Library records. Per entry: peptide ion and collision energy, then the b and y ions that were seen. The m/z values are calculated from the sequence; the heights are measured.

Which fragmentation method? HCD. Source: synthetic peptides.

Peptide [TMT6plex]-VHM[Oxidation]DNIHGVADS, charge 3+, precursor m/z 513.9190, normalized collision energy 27
106.050, int 57 y1
221.077, int 46 y2
233.652, int 25 b2^2
292.114, int 9 y3
307.170, int 14 b3^2
329.239, int 12 b1
364.684, int 16 b4^2
421.705, int 25 b5^2
448.204, int 4 y5
466.298, int 39 b2
478.247, int 18 b6^2
546.777, int 46 b7^2
575.287, int 100 b8^2
585.263, int 5 y6
624.821, int 61 b9^2
660.340, int 48 b10^2
698.347, int 2 y7
717.854, int 77 b11^2
728.360, int 4 b4
812.390, int 2 y8
842.403, int 4 b5
955.487, int 14 b6

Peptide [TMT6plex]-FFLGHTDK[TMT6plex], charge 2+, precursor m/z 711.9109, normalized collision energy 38
365.208, int 2 y4^2
376.276, int 100 y1
377.239, int 73 b1
393.719, int 2 y5^2
450.261, int 1 y6^2
491.303, int 22 y2
523.795, int 3 y7^2
524.307, int 64 b2
592.350, int 35 y3
637.391, int 31 b3
694.413, int 26 b4
729.409, int 18 y4
786.431, int 32 y5
831.471, int 11 b5
899.515, int 15 y6
932.519, int 4 b6
1046.583, int 14 y7
1047.546, int 19 b7

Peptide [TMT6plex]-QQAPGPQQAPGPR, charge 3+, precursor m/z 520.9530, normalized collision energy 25
175.119, int 5 y1
213.627, int 4 y4^2
329.193, int 3 y3
425.730, int 39 y8^2
426.246, int 58 y4
486.287, int 32 b2
497.283, int 23 y5
502.767, int 77 y10^2
557.324, int 100 b3
625.342, int 32 y6
711.399, int 51 b5
753.400, int 11 y7
850.453, int 14 y8
907.474, int 13 y9
936.510, int 5 b7
1004.527, int 21 y10

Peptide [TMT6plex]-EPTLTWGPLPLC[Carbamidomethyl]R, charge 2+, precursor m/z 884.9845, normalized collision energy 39
175.119, int 17 y1
335.150, int 5 y2
359.213, int 100 b1
448.234, int 1 y3
456.266, int 6 b2
545.286, int 17 y4
557.313, int 10 b3
670.397, int 11 b4
705.882, int 1 y12^2
755.423, int 10 y6
771.445, int 13 b5
812.445, int 19 y7
957.524, int 4 b6
998.524, int 11 y8
1014.546, int 10 b7
1099.572, int 10 y9
1212.656, int 4 y10
1224.683, int 5 b9
1313.703, int 2 y11
1410.756, int 29 y12

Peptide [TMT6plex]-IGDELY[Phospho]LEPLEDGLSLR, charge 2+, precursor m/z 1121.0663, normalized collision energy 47
175.119, int 73 y1
288.203, int 17 y2
343.254, int 89 b1
375.235, int 10 y3
400.276, int 14 b2
488.319, int 6 y4
515.303, int 94 b3
545.341, int 100 y5
644.345, int 51 b4
660.367, int 16 y6
757.429, int 34 b5
902.494, int 7 y8
999.547, int 17 y9
1000.459, int 12 b6
1113.543, int 6 b7

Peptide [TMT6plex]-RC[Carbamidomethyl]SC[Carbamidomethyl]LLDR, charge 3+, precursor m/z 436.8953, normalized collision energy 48
175.119, int 100 y1
193.639, int 7 b1^2
273.655, int 3 b2^2
290.146, int 14 y2
317.171, int 4 b3^2
386.271, int 7 b1
397.186, int 12 b4^2
403.230, int 22 y3
516.314, int 13 y4
633.334, int 5 b3
676.345, int 3 y5
763.377, int 4 y6
923.407, int 3 y7

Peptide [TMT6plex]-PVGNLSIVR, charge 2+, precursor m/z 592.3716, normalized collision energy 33
175.119, int 100 y1
274.187, int 6 y2
387.271, int 4 y3
426.291, int 22 b2
474.303, int 9 y4
483.313, int 7 b3
587.388, int 7 y5
597.356, int 21 b4
701.430, int 5 y6
710.440, int 17 b5
758.452, int 27 y7
797.472, int 44 b6
857.520, int 15 y8
910.556, int 45 b7
1009.624, int 44 b8

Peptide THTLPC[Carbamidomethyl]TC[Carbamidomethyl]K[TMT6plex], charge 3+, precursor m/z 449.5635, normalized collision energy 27
239.114, int 29 b2
268.657, int 26 y2^2
275.653, int 14 b5^2
319.181, int 17 y3^2
340.162, int 18 b3
355.668, int 4 b6^2
376.276, int 81 y1
447.722, int 22 y5^2
453.246, int 76 b4
536.306, int 100 y2
550.298, int 15 b5
637.354, int 59 y3
710.329, int 13 b6
797.385, int 4 y4

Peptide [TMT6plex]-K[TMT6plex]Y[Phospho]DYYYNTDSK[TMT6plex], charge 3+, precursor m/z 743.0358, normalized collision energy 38
294.218, int 2 b1^2
376.276, int 17 y1
415.733, int 2 b2^2
463.308, int 51 y2
473.246, int 100 b3^2
554.778, int 21 b4^2
578.335, int 21 y3
587.428, int 4 b1
636.309, int 33 b5^2
679.382, int 24 y4
717.841, int 13 b6^2
774.862, int 15 b7^2
793.425, int 24 y5
882.900, int 8 b9^2
945.485, int 7 b3
956.489, int 16 y6
1108.548, int 3 b4
1119.552, int 6 y7
1271.611, int 4 b5
1282.615, int 9 y8

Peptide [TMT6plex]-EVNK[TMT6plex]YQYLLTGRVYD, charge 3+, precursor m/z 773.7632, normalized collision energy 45
297.108, int 14 y2
359.213, int 100 b1
458.281, int 31 b2
465.295, int 40 b4^2
546.826, int 42 b5^2
552.278, int 4 y4
572.324, int 29 b3
609.299, int 11 y5
610.856, int 100 b6^2
692.387, int 50 b7^2
710.347, int 16 y6
748.929, int 21 b8^2
805.471, int 8 b9^2
823.431, int 10 y7
884.506, int 6 b11^2
929.582, int 4 b4
936.515, int 18 y8
1099.578, int 11 y9
1227.637, int 9 y10
1390.700, int 6 y11

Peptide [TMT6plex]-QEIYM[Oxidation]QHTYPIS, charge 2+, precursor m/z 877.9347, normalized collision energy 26
110.071, int 2 imm H
316.187, int 31 y3
358.229, int 3 b1
479.250, int 17 y4
487.271, int 4 b2
580.298, int 1 y5
588.289, int 23 b7^2
600.355, int 5 b3
638.813, int 63 b8^2
717.357, int 5 y6
720.345, int 100 b9^2
763.419, int 7 b4
768.871, int 13 b10^2
825.413, int 52 b11^2
845.415, int 4 y7
910.454, int 6 b5
992.451, int 2 y8
1038.513, int 19 b6
1155.514, int 2 y9
1175.572, int 13 b7
1276.619, int 15 b8
1397.641, int 2 y11
1439.683, int 20 b9

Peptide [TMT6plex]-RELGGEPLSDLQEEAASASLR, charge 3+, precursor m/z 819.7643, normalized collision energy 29
175.119, int 8 y1
288.203, int 2 y2
314.703, int 1 b3^2
371.724, int 3 b5^2
375.235, int 4 y3
386.271, int 1 b1
436.245, int 21 b6^2
446.272, int 5 y4
484.772, int 25 b7^2
515.314, int 2 b2
531.265, int 1 y10^2
533.304, int 13 y5
541.314, int 16 b8^2
584.830, int 8 b9^2
604.341, int 19 y6
628.398, int 1 b3
642.343, int 100 b10^2
675.378, int 26 y7
698.885, int 20 b11^2
742.441, int 3 b5
762.915, int 29 b12^2
793.905, int 3 y15^2
804.421, int 28 y8
827.436, int 19 b13^2
871.484, int 18 b6
891.957, int 16 b14^2
915.447, int 5 y18^2
927.476, int 8 b15^2
933.464, int 40 y9
962.994, int 4 b16^2
1006.510, int 3 b17^2
1061.522, int 28 y10
1081.620, int 4 b8
1085.545, int 2 b19^2
1168.652, int 2 b9
1174.606, int 17 y11
1283.679, int 17 b10
1289.633, int 9 y12
1376.665, int 14 y13
1396.763, int 6 b11
1489.749, int 2 y14
1524.822, int 1 b12
1586.802, int 4 y15

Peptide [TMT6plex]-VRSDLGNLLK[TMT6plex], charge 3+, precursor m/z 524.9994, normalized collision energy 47
243.174, int 17 b2^2
286.690, int 4 b3^2
329.239, int 19 b1
344.203, int 85 b4^2
376.276, int 100 y1
429.256, int 10 b6^2
485.340, int 4 b2
486.277, int 46 b7^2
489.360, int 62 y2
542.819, int 4 b8^2
602.444, int 11 y3
687.399, int 17 b4
716.487, int 7 y4
773.508, int 7 y5
857.504, int 9 b6
971.547, int 31 b7
1084.631, int 5 b8

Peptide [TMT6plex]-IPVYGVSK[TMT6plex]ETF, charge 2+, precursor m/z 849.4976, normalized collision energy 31
343.254, int 65 b1
440.307, int 2 b2
539.375, int 5 b3
580.313, int 2 y8^2
651.913, int 3 b8^2
678.374, int 7 y10^2
702.439, int 6 b4
716.434, int 7 b9^2
753.434, int 5 y4
759.460, int 2 b5
766.958, int 7 b10^2
840.466, int 22 y5
858.529, int 3 b6
939.535, int 3 y6
945.561, int 1 b7
996.556, int 15 y7
1159.620, int 16 y8
1258.688, int 4 y9
1355.741, int 100 y10